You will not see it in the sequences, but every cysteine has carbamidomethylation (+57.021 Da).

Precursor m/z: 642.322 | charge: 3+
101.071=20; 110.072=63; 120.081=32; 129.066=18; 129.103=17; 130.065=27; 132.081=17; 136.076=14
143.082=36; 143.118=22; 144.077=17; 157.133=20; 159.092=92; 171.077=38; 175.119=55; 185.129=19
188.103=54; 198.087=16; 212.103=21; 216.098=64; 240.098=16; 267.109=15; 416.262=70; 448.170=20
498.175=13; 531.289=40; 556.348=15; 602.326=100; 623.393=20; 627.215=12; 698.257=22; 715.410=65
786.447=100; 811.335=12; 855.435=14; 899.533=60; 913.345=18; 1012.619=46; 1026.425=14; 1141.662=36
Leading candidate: NTAEACHELLALADQLR
Est. probability: 0.99
Competing matches: none close
Molecular formula: C80H133N25O28S
Backbone bonds with an ion: 10 of 16
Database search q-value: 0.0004
Labelled peaks:
101.071=20 [imm. Q]; 110.072=63 [imm. H]; 120.081=32 [?]; 129.066=18 [?]; 129.103=17 [?]; 130.065=27 [?]; 132.081=17 [?]; 136.076=14 [?]
143.082=36 [?]; 143.118=22 [?]; 144.077=17 [?]; 157.133=20 [internal-LA-CO]; 159.092=92 [?]; 171.077=38 [?]; 175.119=55 [y1]; 185.129=19 [internal-LA]
188.103=54 [a2]; 198.087=16 [b2-H2O]; 212.103=21 [?]; 216.098=64 [b2]; 240.098=16 [?]; 267.109=15 [internal-HE]; 416.262=70 [y3]; 448.170=20 [b8-H2O++]
498.175=13 [internal-EACH]; 531.289=40 [y4]; 556.348=15 [?]; 602.326=100 [y5]; 623.393=20 [?]; 627.215=12 [?]; 698.257=22 [?]; 715.410=65 [y6]
786.447=100 [y7]; 811.335=12 [?]; 855.435=14 [y15++]; 899.533=60 [y8]; 913.345=18 [b8]; 1012.619=46 [y9]; 1026.425=14 [b9]; 1141.662=36 [y10]

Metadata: organism=Methylomonas sp. Cell lysate proteins (100 µg) in TEAB reduced with DTT, alkylated with IAA, trypsin-digested, desalted on Oasis HLB; nanoLC on PepMap C18 50 cm, 130 min gradient; Q Exactive Plus positive mode, data-dependent top 12. Recorded for this sample: strain: DH-1; material: cells; medium: nitrate mineral salts medium with 20% methane. The digestion used trypsin. For these measurements the instrument was Q Exactive Plus and fragmentation was done by HCD.